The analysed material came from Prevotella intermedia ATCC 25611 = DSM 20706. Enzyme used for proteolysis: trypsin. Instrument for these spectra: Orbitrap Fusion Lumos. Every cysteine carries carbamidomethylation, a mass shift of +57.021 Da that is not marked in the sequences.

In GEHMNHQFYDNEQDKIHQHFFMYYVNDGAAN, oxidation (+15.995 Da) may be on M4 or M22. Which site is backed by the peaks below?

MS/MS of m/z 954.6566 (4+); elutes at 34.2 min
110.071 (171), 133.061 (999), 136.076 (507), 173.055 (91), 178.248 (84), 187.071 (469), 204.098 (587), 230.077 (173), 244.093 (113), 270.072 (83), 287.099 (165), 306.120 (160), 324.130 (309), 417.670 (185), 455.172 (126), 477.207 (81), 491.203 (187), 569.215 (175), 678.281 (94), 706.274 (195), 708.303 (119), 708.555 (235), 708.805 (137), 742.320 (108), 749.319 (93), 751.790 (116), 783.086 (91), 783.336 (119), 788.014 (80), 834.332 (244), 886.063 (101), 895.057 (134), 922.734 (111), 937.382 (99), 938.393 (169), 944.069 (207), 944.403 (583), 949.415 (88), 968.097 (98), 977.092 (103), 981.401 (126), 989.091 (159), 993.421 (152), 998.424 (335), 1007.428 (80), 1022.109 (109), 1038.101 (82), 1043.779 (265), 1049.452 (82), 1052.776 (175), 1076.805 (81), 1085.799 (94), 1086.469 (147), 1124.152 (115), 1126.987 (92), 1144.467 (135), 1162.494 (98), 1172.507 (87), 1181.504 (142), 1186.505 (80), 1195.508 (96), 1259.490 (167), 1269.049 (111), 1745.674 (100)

b8^2+ at 491.203, b6 at 706.274 and b7 at 834.332: consistent with M22, not with M4. The modification is located at M22, i.e. GEHMNHQFYDNEQDKIHQHFFM[Oxidation]YYVNDGAAN.

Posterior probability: 90%
Labelled peaks: {"133.061": "y1", "204.098": "y2", "187.071": "b2", "324.130": "b3", "455.172": "b4", "569.215": "b5", "706.274": "b6", "834.332": "b7", "417.670": "b7^2+", "981.401": "b8", "491.203": "b8^2+", "1144.467": "b9", "1259.490": "b10", "751.790": "b12^2+", "1745.674": "b14", "937.382": "b15^2+", "895.057": "b21^3+", "944.069": "b22^3+", "998.424": "b23^3+", "1052.776": "b24^3+", "1085.799": "b25^3+", "306.120": "b3-H2O", "1186.505": "b19-NH3^2+", "678.281": "a6", "173.055": "internal-DG", "230.077": "internal-DN", "244.093": "internal-NE", "287.099": "internal-NDG", "110.071": "immonium H", "136.076": "immonium Y", "944.403": "b22^3+ iso1"}